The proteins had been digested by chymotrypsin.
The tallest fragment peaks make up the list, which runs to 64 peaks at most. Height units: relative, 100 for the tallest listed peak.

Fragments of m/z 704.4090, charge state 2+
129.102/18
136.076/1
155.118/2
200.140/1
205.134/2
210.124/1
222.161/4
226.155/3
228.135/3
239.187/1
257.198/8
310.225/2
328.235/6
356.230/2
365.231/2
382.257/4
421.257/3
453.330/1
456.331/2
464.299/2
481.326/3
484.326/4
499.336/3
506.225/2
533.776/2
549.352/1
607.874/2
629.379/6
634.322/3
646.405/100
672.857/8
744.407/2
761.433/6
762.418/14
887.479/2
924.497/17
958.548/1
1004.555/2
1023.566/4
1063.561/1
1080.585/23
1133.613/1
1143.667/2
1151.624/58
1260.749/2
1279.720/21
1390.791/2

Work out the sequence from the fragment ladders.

For precursor m/z 704.4090 and charge 2+: neutral mass 1406.803 Da.

Reading the y ions from the C-terminus, with water plus a proton (19.018) as the start:
y? 421.257: +402.239 = an unresolved gap
y? 549.352: +128.095 = K
y? 646.405: +97.053 = P
y? 761.433: +115.028 = D
y? 924.497: +163.064 = Y
y? 1023.566: +99.069 = V
y? 1080.585: +57.019 = G
y? 1151.624: +71.039 = A
y? 1279.720: +128.096 = K
From the end of the y ladder to the whole peptide (MH+): 128.09 = K

The b ions, taken from the N-terminus, build up from a proton (1.007):
b2 257.198: +256.191 = maybe K + K
b3 328.235: +71.037 = A
b? 484.326: +156.091 = a gap that could be R, or G + V
b? 762.418: +278.092 = a gap that could be D + Y, or F + M, or M + M(+15.99)
b? 1143.667: +381.249 = an unresolved gap
Step from the last b ion to MH+ less water: 246.13 = a gap that could be F + V

b 1143.667 plus y 421.257 differs from the neutral mass plus two protons by 156.11 = R

Putting the steps together: KKAGVYDPKR(246.13 Da). This is not a full sequence.

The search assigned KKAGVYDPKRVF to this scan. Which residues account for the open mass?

246.13 = VF (calculated 246.137)
Its calculated mass is 1406.803 Da, and the precursor gives 1406.803.

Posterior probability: 99%
Annotated peaks:
mz,ion
136.076,immonium Y
200.140,int(KA)
226.155,int(PK)
228.135,int(AGV)
239.187,b(2)-H2O
257.198,b(2)
310.225,b(3)-H2O
328.235,b(3)
356.230,int(KAGV)
382.257,int(PKR)
421.257,y(3)
456.331,a(5)
481.326,int(PKRV)
484.326,b(5)
549.352,y(4)
629.379,b(6)-H2O
646.405,y(5)
744.407,b(7)-H2O
761.433,y(6)
762.418,b(7)
924.497,y(7)
1023.566,y(8)
1063.561,y(9)-NH3
1080.585,y(9)
1133.613,y(10)-H2O
1143.667,b(10)
1151.624,y(10)
1279.720,y(11)